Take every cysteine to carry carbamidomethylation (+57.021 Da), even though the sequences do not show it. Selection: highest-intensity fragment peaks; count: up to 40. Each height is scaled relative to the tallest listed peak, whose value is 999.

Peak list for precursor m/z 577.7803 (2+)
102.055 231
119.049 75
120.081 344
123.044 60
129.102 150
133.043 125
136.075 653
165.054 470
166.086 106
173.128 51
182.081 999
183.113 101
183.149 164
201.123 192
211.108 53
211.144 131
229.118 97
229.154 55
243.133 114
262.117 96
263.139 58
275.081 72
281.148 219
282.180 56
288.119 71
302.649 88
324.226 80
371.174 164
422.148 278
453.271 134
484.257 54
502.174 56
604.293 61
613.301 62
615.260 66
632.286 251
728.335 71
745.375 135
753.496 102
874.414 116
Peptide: FNCPIIEVY
Reliability: very strong
Mods: only the fixed ones; Elemental formula: C54H79N11O15S; Monoisotopic mass: 1153.5478 Da; Precursor mass error: -1.5 ppm; Share of listed intensity explained: 78%; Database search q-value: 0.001; Source protein: ATP-dependent RNA helicase A (DHX9, Q08211); Taxon: Homo sapiens; Measured neutral mass: 1153.546 Da; Residues the ladder does not order: F1-N2, P4-I5
Annotated peaks:
182.08  y1
136.08  imm. Y
120.08  imm. F
422.15  b3
632.29  b5
102.06  imm. E
281.15  y2
201.12  int(EV-28)
183.15  int(PI-28)
371.17  int(CPI)
745.38  b6
453.27  int(PIIE)
211.14  int(PI)
133.04  imm. C(cam)
874.41  b7
243.13  int(IE)
229.12  int(EV)
262.12  b2
324.23  int(PII)
275.08  int(NC)
728.34  b6-17
615.26  b5-17
604.29  a5
263.14  y2-18
502.17  b4-17
484.26  int(CPII)
211.11  int(EV-18)

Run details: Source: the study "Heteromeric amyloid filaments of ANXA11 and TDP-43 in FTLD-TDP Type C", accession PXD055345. Sample origin: Homo sapiens. Recorded for this sample: material: prefrontal cortex, sarkosyl-insoluble filament extract; clinical group: FTLD-TDP type C; extract: sarkosyl-insoluble, chymotrypsin digest; fraction: 4. The protein sample was treated with chymotrypsin for digestion. For these measurements the instrument was Q Exactive Plus and fragmentation was done by HCD.